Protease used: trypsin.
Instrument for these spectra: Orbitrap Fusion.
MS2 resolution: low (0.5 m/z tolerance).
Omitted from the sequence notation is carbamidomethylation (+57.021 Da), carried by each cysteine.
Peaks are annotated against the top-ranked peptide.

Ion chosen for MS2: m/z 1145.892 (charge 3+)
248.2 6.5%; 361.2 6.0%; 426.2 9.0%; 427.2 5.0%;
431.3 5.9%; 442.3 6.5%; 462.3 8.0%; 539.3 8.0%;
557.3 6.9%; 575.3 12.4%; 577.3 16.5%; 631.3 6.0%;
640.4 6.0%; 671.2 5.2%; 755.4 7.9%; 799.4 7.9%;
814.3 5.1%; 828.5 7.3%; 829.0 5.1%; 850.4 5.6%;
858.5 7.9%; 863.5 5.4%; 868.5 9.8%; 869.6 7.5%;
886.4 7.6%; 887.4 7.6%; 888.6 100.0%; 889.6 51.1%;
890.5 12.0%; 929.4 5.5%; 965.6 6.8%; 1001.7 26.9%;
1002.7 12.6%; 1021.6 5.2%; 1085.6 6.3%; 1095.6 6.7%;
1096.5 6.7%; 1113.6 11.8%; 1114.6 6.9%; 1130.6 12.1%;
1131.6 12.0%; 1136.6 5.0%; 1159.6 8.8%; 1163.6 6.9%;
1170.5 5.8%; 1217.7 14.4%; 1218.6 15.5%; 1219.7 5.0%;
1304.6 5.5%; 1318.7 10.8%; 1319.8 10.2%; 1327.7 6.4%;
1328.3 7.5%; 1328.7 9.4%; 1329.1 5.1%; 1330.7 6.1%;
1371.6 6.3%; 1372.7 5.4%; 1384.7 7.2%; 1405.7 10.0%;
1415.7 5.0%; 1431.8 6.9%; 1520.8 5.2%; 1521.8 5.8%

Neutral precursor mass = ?
By the relation M = (m/z − 1.00728) × 3, M is 3434.654 Da.

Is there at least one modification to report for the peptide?
No.

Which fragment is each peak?
248.2 (y2) | 361.2 (y3) | 462.3 (y4) | 577.3 (y5) | 888.6 (y8) | 1001.7 (y9) | 1130.6 (y10) | 1217.7 (y11) | 1318.7 (y12) | 1405.7 (y13) | 1520.8 (y14) | 1218.6 (y24^2) | 431.3 (b4) | 575.3 (b6) | 886.4 (b9) | 1170.5 (b12) | 755.4 (b8-18) | 868.5 (b9-18) | 1095.6 (b11-18) | 1384.7 (b15-17) | 863.5 (b18-18^2) | 858.5 (a9) | 1085.6 (a11) | 1113.6 (b11 or y10-17) | 889.6 (y8 iso1) | 1002.7 (y9 iso1) | 1319.8 (y12 iso1) | 1521.8 (y14 iso1)

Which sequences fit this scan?
SDLDGSPTINIGSGSNVEATDSTSEIPTIDTITK
ID confidence: 99%